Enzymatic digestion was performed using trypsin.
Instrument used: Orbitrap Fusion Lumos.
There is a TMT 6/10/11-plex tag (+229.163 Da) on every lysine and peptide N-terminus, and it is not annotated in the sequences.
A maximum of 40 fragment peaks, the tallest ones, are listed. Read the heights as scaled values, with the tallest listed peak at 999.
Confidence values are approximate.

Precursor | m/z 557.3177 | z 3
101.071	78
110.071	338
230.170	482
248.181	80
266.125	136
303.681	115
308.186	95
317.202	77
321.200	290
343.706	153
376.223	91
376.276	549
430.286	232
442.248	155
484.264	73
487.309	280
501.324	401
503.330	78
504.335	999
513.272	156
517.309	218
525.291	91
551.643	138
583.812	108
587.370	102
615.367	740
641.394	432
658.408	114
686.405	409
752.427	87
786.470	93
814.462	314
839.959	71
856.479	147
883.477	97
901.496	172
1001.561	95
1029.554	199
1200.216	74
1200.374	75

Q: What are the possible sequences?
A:
  SLANAQSQHQK [confident, 99%]

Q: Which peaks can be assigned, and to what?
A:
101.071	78 [Q immonium]
110.071	338 [H immonium]
230.170	482 [tag ion]
248.181	80 [none]
266.125	136 [QH internal]
303.681	115 [none]
308.186	95 [none]
317.202	77 [b1+]
321.200	290 [y3++]
343.706	153 [none]
376.223	91 [none]
376.276	549 [y1+]
430.286	232 [b2+]
442.248	155 [none]
484.264	73 [y6-NH3++]
487.309	280 [y2-NH3+]
501.324	401 [b3+]
503.330	78 [none]
504.335	999 [y2+]
513.272	156 [none]
517.309	218 [none]
525.291	91 [none]
551.643	138 [prec-NH3+++]
583.812	108 [b9++]
587.370	102 [a4+]
615.367	740 [b4+]
641.394	432 [y3+]
658.408	114 [a5+]
686.405	409 [b5+]
752.427	87 [y4-NH3+]
786.470	93 [a6+]
814.462	314 [b6+]
839.959	71 [none]
856.479	147 [y5+]
883.477	97 [b7-H2O+]
901.496	172 [b7+]
1001.561	95 [a8+]
1029.554	199 [b8+]
1200.216	74 [none]
1200.374	75 [none]

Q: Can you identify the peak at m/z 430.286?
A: The ion observed at m/z 430.286 is b2+. It represents the first 2 residues (SL), charge 1+.

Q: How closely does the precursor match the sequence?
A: Error in ppm: 0.0 (calculated m/z 557.3177).

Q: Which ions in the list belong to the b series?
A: b1, b2, b3, b4, b5, b6, b7, b8 and b9.